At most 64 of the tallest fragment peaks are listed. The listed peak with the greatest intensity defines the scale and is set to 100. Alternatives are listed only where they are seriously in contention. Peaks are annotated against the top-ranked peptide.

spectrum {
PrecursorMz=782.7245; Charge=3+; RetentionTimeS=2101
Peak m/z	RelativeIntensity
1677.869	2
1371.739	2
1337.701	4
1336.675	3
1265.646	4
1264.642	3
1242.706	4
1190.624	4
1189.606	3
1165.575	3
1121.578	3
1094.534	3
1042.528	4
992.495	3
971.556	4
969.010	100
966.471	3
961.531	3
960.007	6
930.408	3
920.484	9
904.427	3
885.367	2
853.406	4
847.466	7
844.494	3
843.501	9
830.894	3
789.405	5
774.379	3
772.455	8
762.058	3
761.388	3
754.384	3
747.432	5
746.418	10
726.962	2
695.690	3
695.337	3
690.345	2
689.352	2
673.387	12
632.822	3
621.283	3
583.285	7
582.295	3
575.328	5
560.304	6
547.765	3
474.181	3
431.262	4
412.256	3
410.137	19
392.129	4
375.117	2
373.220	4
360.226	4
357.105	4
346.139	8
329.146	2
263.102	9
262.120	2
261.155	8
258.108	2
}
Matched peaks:
261.155 → y3 +GGK
360.226 → y4 +V
431.262 → y5 +A
560.304 → y6 +E
673.387 → y7 +I
772.455 → y8 +V
843.501 → y9 +A
971.556 → y10 +Q
1242.706 → y13 +GTL
1371.739 → y14 +E
920.484 → y18++
969.010 → y19++ +P
1042.528 → y20++ +M[+15.9949]
263.102 → b2 +DF
410.137 → b3 +M[+15.9949]
960.007 → y19-H2O++
346.139 → b3-CH4SO
392.129 → b3-H2O
761.388 → p-CH4SO+++
412.256 → internal LQAV
Hits:
1. DFM[+15.9949]PPAYHEGTLQAVIEAVGGK | 0.90
PTMs: oxidation on M3
Mass error: +6.6 ppm
Bond coverage: 13 of 21
Protein: TIGR02265 family protein (MXAN_7352, Q1CVW3)
Residues: 156-177
Taxon: Myxococcus xanthus
Neutral mass: 2345.152 Da
Residues the ladder does not order: D1-F2, P5-H8, G10-L12, G20-K22

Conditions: This sample is of Myxococcus xanthus DK 1622 origin. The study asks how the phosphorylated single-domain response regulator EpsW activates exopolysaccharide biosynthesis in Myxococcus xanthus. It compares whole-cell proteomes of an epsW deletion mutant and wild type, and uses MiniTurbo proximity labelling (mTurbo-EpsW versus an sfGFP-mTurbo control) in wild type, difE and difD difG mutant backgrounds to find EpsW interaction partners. Sample conditions: strain: DK1622 background; material: cells. Peptides were generated by digestion with trypsin. These are HCD spectra acquired on Orbitrap Exploris 480.